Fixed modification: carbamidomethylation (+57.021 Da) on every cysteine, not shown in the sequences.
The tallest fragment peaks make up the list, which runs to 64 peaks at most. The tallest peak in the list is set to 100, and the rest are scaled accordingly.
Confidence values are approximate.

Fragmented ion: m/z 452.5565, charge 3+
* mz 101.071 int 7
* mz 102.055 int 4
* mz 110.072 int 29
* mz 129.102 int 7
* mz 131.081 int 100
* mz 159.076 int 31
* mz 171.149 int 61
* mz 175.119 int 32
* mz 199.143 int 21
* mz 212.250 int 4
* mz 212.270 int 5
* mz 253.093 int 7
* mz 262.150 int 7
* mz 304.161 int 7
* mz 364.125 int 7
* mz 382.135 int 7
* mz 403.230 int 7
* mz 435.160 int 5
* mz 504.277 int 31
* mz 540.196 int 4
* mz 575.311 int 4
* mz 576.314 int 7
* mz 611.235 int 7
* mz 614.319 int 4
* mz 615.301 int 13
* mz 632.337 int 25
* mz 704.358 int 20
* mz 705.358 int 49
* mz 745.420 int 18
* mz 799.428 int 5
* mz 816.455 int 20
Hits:
- SAEDHAIQTVER	confident
Modifications: none
Theoretical neutral mass: 1354.6477 Da
Share of listed intensity explained: 65%
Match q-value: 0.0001
Measured neutral mass: 1354.648 Da
Residues whose order the peaks leave open: S1-A2, E3-H5
Interpreted peaks: 131.081 a2, 175.119 y1, 159.076 b2, 504.277 y4, 110.072 H immonium, 632.337 y5, 816.455 y7, 745.420 y6, 615.301 y5-NH3, 101.071 Q immonium, 364.125 int EDH-H2O, 611.235 b6, 304.161 y2, 253.093 int DH, 403.230 y3, 382.135 int EDH, 799.428 y7-NH3, 102.055 E immonium, 614.319 y5-H2O

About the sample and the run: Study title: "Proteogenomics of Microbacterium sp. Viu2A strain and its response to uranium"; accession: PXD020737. Origin (species): Microbacterium sp. Experimental condition: strain: Viu2A. The digest was prepared with trypsin. Data were collected on Q Exactive HF.